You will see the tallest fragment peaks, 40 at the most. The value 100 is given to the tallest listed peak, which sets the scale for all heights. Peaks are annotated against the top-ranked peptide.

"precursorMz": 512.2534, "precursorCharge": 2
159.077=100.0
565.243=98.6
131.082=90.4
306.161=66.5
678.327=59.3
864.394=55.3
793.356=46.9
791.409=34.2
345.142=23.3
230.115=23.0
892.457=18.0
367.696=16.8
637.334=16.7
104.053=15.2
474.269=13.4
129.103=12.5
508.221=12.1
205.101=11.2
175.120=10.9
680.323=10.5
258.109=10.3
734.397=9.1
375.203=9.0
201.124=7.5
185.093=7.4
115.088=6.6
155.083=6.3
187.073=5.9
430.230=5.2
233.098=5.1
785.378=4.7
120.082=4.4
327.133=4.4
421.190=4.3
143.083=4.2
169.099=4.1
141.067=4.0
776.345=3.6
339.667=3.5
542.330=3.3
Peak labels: 104.053 -> immonium M, 205.101 -> a2, 233.098 -> b2, 367.696 -> y6²⁺, 375.203 -> y3, 474.269 -> y4, 637.334 -> y5, 791.409 -> y7, 892.457 -> y8
Proposed peptides:
  MTGPYVARE: very high
Mods: none
Explained intensity: 16%
Bond coverage: 6 of 8
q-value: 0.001
From protein: Fumarate hydratase class II (fumC, A0A4P6HMF4)
Location: 458-466
Observed mass: 1022.492 Da
Likely also present: SAADLGSDMR (2+, m/z 511.74): 159.077 -> b2, 175.120 -> y1, 230.115 -> b3, 306.161 -> y2, 345.142 -> b4, 421.190 -> y3, 508.221 -> y4, 565.243 -> y5, 678.327 -> y6, 793.356 -> y7, 864.394 -> y8

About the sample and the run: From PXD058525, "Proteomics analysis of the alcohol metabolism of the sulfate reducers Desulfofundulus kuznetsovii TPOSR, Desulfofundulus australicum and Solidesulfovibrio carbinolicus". The sample: material: cells; genotype: wild type; treatment: electron donor: ethanol; dose: 20 mM; medium: sulfate basal medium with cobalt and vitamin B12; time: mid-exponential phase. The proteins were cleaved with trypsin. Acquisition: HCD on Orbitrap Exploris 480.